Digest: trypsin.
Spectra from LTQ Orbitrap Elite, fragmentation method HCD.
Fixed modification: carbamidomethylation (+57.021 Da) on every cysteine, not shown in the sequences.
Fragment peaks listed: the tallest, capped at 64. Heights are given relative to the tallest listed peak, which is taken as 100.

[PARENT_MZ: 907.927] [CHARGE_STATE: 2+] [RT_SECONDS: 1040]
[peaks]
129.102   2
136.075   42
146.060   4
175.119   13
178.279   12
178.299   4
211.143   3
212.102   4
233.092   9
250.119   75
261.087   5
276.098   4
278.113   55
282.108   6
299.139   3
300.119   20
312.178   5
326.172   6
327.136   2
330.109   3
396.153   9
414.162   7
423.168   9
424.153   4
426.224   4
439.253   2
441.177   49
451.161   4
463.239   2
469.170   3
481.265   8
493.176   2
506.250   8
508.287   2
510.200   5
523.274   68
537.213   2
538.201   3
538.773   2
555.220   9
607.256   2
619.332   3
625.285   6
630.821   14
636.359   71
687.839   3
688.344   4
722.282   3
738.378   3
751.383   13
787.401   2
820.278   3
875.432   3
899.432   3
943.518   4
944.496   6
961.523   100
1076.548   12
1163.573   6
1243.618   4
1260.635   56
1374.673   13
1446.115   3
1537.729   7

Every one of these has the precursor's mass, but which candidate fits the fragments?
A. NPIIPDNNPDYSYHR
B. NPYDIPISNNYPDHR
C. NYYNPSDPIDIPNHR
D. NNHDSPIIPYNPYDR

C

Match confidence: secure
Fragment ions:
y1: 175.12
y2: 312.18
y3: 426.22
y4: 523.27
y5: 636.36
y6: 751.38
y8: 961.52
y8++: 481.27
y9: 1076.55
y9++: 538.77
y10: 1163.57
y11: 1260.64
y11++: 630.82
y12: 1374.67
y12++: 687.84
y13: 1537.73
b2: 278.11
b3: 441.18
b4: 555.22
y4-NH3: 506.25
y5-NH3: 619.33
y8-H2O: 943.52
y8-NH3: 944.50
y11-NH3: 1243.62
b2-NH3: 261.09
b3-H2O: 423.17
b3-NH3: 424.15
b4-H2O: 537.21
b6-NH3: 722.28
a2: 250.12
int. PI: 211.14
int. NP: 212.10
int. PSD-H2O: 282.11
int. YY-CO: 299.14
int. PSD: 300.12
int. DPI: 326.17
int. YY: 327.14
int. NPSD: 414.16
int. PIDI: 439.25
int. PSDPID: 625.29
imm. Y: 136.08
y12++ isotope: 688.34